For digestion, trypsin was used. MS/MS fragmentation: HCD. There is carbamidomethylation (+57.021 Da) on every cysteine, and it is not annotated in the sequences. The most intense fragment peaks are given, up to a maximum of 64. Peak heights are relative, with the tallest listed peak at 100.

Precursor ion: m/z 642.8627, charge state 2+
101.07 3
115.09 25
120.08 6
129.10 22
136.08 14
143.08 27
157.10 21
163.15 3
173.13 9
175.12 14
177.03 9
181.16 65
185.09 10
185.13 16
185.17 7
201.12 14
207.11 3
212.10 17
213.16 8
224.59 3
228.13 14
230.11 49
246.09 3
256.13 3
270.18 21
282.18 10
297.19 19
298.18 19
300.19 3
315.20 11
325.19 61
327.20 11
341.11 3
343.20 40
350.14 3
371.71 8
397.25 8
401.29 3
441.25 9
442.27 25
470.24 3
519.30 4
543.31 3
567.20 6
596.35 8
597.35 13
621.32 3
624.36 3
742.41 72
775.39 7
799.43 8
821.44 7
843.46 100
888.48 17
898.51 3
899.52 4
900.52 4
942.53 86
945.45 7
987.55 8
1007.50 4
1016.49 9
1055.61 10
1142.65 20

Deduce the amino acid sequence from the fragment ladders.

In neutral form, the 2+ precursor at m/z 642.8627 has a mass of 1283.711 Da.

Series: y; read from: C-terminus; start: water plus a proton (19.018):
y1 175.12: +156.10 = R
y3 401.29: +226.17 = possibly L/I + L/I
y ion 742.41: +341.12 = a gap that this step does not resolve
y ion 843.46: +101.05 = T
y ion 942.53: +99.07 = V
y ion 1055.61: +113.08 = L/I
y ion 1142.65: +87.04 = S
Step from the last y ion to MH+: 142.07 = possibly A + A

Start at 1.007 (a proton) and follow the b series from the N-terminus:
b ion 143.08: +142.07 = possibly A + A
b ion 230.11: +87.03 = S
b ion 343.20: +113.09 = L/I
b ion 442.27: +99.07 = V
b ion 543.31: +101.04 = T

Sequence with mass gaps: [gap 142.07]SLVT[gap 341.12][gap 226.17]R. Any L could be I.

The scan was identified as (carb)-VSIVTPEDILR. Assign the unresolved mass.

Gap 142.07 -> (carb)-V (142.074)
Gap 341.12 -> PED (341.122)
Gap 226.17 -> IL (226.168)
Total: 1283.709 Da calculated, 1283.711 Da from the precursor.

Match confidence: 0.99
Identified fragments: 115.09 a1; 143.08 b1; 173.13 int. SI-CO; 175.12 y1; 185.17 int. IV-CO; 201.12 int. SI; 212.10 b2-H2O; 213.16 int. IV; 230.11 b2; 282.18 int. SIV-H2O; 298.18 int. VTP; 300.19 int. SIV; 315.20 a3; 325.19 b3-H2O; 343.20 b3; 371.71 y6++; 401.29 y3; 442.27 b4; 519.30 y9-H2O++; 543.31 b5; 742.41 y6; 843.46 y7; 942.53 y8; 1055.61 y9; 1142.65 y10